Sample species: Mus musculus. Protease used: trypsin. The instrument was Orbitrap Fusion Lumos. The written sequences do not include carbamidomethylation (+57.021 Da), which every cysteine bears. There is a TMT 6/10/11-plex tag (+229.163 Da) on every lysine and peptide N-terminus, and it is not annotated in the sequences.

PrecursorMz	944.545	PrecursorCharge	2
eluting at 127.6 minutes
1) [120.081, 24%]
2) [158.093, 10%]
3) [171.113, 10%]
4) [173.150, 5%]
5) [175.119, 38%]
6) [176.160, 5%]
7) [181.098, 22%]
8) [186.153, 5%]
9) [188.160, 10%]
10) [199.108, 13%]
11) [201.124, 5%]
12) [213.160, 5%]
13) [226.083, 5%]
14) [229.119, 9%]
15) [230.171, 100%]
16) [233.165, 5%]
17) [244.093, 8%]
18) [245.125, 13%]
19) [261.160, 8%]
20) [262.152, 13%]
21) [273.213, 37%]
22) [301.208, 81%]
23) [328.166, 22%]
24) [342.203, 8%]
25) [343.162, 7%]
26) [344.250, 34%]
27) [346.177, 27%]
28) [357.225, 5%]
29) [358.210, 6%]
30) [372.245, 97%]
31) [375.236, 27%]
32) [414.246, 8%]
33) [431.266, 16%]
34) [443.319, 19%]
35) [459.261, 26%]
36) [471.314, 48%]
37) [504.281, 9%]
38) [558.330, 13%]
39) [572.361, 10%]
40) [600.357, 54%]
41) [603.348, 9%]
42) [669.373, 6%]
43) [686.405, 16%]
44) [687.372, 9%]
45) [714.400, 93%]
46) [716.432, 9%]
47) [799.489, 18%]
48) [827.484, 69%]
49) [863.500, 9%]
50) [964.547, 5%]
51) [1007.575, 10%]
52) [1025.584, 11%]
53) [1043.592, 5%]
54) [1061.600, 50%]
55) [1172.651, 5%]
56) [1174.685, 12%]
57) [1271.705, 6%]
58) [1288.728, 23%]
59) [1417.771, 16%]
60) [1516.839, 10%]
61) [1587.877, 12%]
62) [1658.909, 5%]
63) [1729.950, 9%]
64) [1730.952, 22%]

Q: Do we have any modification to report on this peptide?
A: No modification to report.

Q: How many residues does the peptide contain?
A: 15 amino acid residues.

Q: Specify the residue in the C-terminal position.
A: R (arginine).

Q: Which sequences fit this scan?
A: AAVENLPTFLVELSR (99%)

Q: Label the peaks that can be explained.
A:
175.12  y1
262.15  y2
375.24  y3
504.28  y4
603.35  y5
716.43  y6
863.50  y7
964.55  y8
1061.60  y9
1174.69  y10
1288.73  y11
1417.77  y12
1516.84  y13
1587.88  y14
301.21  b1
372.25  b2
471.31  b3
600.36  b4
714.40  b5
827.48  b6
1025.58  b8
1172.65  b9
158.09  y1-17
245.13  y2-17
357.23  y3-18
358.21  y3-17
1043.59  y9-18
1271.71  y11-17
1007.58  b8-18
273.21  a1
344.25  a2
443.32  a3
572.36  a4
686.41  a5
799.49  a6
171.11  int AV
181.10  int PT-18
199.11  int PT
201.12  int LS
213.16  int LV
226.08  int EN-18
229.12  int VE
233.17  int FL-28
244.09  int EN
261.16  int FL
328.17  int PTF-18
342.20  int LVE
343.16  int VEN
346.18  int PTF
459.26  int LPTF
558.33  int PTFLV
687.37  int PTFLVE
120.08  F immonium
230.17  tag ion

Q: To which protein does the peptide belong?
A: Importin subunit beta-1 (Kpnb1, P70168), residues 28 to 42.

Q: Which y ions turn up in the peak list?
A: y1, y2, y3, y4, y5, y6, y7, y8, y9, y10, y11, y12, y13 and y14.